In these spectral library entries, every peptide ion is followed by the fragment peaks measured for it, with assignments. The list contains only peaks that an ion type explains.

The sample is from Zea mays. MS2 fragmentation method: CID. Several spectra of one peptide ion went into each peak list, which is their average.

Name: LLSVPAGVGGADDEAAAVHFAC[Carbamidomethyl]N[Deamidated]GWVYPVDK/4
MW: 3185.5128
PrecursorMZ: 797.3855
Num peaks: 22
314.201 163 b_3
395.258 394 b_4-H2O
458.253 654 y_4
621.314 962 y_5
638.378 439 b_7
719.435 300 b_8-H2O
720.385 551 y_6
737.442 299 b_8
851.496 213 b_10
882.399 198 y_15^2+
906.463 223 y_7
917.918 430 y_16^2+
918.421 848 y_16^2+ isotope
925.411 486 y_27^3+
925.741 999 y_27^3+ isotope
953.441 627 y_17^2+
1008.961 160 y_18-H2O^2+
1017.960 258 y_18^2+
1075.477 159 y_19^2+
1078.501 179 y_9
1132.986 415 y_20^2+
1225.524 416 y_23^2+
Probability correct: 0.99